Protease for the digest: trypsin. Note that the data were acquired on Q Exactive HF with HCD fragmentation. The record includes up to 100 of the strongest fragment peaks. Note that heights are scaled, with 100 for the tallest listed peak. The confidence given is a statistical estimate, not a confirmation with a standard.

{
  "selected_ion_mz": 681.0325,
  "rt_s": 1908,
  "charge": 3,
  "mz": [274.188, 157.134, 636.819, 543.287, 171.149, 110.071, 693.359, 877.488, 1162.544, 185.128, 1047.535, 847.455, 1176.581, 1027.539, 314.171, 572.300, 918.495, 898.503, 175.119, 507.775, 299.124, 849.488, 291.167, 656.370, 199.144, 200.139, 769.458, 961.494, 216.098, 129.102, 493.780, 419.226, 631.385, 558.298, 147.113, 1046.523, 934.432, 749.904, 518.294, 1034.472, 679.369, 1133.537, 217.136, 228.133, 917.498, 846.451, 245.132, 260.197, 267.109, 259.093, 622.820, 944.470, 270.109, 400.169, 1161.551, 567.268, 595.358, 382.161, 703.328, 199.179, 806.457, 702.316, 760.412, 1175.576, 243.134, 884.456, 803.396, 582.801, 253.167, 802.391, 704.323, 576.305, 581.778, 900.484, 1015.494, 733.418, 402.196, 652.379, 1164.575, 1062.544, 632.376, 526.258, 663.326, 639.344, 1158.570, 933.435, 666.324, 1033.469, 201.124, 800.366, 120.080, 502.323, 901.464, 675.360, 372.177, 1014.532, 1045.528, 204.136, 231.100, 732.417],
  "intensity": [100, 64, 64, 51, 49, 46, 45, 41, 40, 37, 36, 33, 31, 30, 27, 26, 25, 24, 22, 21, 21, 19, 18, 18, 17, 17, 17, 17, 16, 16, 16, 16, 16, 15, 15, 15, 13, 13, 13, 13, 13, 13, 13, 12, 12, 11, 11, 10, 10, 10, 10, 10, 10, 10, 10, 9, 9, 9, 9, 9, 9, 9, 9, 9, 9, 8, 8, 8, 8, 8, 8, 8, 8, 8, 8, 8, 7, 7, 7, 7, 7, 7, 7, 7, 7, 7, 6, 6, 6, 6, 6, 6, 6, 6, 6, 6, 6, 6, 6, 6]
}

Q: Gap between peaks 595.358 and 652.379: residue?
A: The distance between the peaks is 57.021, which fits the residue mass of glycine (G), 57.021.

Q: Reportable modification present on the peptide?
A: No, there is none to report.

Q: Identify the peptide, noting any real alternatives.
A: {"LRVPEGPGAHEELLPGDVR": "firm, 99%"}

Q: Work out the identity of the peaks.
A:
y_1	175.119
y_2	274.188
y_5	543.287
y_6	656.370
y_7	769.458
y_8	898.503
y_9	1027.539
y_10^2	582.801
b_5	595.358
b_6	652.379
b_8	806.457
b_9	877.488
b_10	1014.532
b_10^2	507.775
b_11^2	572.300
b_12^2	636.819
b_13^2	693.359
b_14^2	749.904
b_17^2	884.456
y_5-NH3	526.258
y_6-NH3	639.344
b_2-NH3	253.167
a_9	849.488
precursor-NH3^3	675.360
internal-PGD	270.109
internal-EEL	372.177
imm H	110.071

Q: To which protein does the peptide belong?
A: Tenascin XB (TNXB, A0AAA9RSG2), residues 1240 to 1258; it is shared, with other genes numbering 1.

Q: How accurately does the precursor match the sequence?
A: The calculated m/z equals 681.0324; accordingly, the error equals +0.2 ppm.

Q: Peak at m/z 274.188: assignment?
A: mz=274.188; ion=y_2; description=the last 2 residues (VR), charge 1+